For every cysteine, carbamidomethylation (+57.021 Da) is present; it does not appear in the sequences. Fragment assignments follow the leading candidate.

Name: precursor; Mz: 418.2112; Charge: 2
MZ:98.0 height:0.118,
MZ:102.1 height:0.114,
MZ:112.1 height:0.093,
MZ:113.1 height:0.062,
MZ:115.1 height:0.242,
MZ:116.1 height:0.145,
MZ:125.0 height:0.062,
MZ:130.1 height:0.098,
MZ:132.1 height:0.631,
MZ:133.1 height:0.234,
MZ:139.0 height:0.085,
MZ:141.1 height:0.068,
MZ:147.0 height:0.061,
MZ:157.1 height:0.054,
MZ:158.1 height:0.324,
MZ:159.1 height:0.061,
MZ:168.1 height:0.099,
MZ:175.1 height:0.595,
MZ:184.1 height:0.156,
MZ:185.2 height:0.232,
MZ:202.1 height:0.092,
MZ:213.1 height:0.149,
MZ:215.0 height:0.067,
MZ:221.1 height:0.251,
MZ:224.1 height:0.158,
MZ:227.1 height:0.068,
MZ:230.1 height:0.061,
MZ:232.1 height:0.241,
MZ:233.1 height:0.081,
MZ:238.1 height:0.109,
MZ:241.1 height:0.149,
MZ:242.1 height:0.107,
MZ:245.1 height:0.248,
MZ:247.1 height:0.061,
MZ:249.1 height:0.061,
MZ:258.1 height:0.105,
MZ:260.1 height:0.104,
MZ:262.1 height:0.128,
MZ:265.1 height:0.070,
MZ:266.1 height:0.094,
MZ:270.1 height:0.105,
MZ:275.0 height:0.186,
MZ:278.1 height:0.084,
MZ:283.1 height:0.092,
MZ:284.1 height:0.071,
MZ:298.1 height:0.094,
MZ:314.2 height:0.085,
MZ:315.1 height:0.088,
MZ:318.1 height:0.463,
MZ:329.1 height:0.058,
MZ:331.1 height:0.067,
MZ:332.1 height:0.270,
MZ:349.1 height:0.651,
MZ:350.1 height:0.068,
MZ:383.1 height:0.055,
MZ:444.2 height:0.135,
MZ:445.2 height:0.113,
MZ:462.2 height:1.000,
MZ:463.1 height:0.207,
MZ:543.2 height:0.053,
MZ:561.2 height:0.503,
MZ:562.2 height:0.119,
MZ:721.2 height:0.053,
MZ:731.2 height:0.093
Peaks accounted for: 175.1 y1; 262.1 y2; 349.1 y3; 462.2 y4; 561.2 y5; 721.2 y6; 275.0 b2; 245.1 y2-NH3; 331.1 y3-H2O; 332.1 y3-NH3; 444.2 y4-H2O; 543.2 y5-H2O; 258.1 b2-NH3; 247.1 a2; 350.1 y3 M+1; 463.1 y4 M+1; 562.2 y5 M+1
Shortlist: {"NCVISSR": "confident"}
Elemental formula: C32H58N12O12S
Calculated mass: 834.4018 Da
Explained intensity: 42%
Bonds covered: 6 of 6
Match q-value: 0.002
Protein match: Uncharacterized protein ORF78 (ORF78, F1D1A0)

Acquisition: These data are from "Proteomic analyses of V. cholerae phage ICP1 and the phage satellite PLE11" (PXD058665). Species listed for the study: Vibrio cholerae O1 biovar El Tor str. N16961 and Vibrio phage ICP1_2006_E. The digestion used trypsin. Mass spectrometer: Orbitrap Fusion Lumos. Fragmentation method: HCD. MS2 resolution: low (0.5 m/z tolerance).